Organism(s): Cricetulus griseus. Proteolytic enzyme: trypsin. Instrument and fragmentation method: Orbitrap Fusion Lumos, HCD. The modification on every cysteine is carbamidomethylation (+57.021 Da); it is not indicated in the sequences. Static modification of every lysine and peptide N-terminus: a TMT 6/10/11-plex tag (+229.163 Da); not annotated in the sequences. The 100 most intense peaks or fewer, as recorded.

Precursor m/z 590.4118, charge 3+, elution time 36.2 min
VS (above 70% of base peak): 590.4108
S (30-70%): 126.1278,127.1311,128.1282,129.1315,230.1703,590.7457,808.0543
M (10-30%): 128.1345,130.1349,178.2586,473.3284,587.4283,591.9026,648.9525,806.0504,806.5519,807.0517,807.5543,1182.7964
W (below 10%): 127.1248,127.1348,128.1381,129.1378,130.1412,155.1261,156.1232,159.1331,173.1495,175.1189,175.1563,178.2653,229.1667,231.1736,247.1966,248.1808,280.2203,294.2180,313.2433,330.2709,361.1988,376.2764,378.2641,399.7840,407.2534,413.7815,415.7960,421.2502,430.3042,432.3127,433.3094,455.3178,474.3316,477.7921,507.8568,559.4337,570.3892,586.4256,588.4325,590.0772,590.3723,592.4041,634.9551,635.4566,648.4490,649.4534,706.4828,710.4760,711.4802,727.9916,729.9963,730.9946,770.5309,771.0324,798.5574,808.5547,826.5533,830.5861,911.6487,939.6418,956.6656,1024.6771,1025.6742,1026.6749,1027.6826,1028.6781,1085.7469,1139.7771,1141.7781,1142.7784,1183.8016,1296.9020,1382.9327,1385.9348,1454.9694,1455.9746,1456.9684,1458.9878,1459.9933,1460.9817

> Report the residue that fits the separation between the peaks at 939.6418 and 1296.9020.
The spacing of 357.2602 matches lysine (K) with a TMT 6/10/11-plex tag, whose residue mass is 357.2579.

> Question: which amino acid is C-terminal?
Lysine (K).

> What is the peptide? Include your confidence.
{"KPAALKPK": "near certain, 99%"}

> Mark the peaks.
- reporter, 126.1278
- reporter, 127.1248
- reporter, 127.1311
- reporter, 127.1348
- reporter, 128.1282
- reporter, 128.1345
- reporter, 128.1381
- reporter, 129.1315
- reporter, 129.1378
- reporter, 130.1349
- reporter, 130.1412
- tag ion, 230.1703
- tag ion M+1, 231.1736
- b1++, 294.2180
- y1, 376.2764
- b3++, 378.2641
- b4++, 413.7815
- y3++, 415.7960
- y2-H2O, 455.3178
- y2, 473.3284
- y2 M+1, 474.3316
- y5++, 507.8568
- a1, 559.4337
- b1, 587.4283
- b1 M+1, 588.4325
- precursor+++, 590.4108
- precursor+++ M+1, 590.7457
- b6++, 648.9525
- b6++ M+1, 649.4534
- internal-PAALK, 710.4760
- internal-PAALK M+1, 711.4802
- a4, 798.5574
- b4, 826.5533
- y3, 830.5861
- a5, 911.6487
- b5, 939.6418
- y6, 1085.7469
- y7, 1182.7964
- y7 M+1, 1183.8016
- b6, 1296.9020

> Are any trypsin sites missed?
None were missed.

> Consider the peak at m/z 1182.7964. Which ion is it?
For m/z 1182.7964, the assignment is y7: the last 7 residues (PAALKPK), charge 1+.

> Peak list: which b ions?
b1, b3, b4, b5 and b6.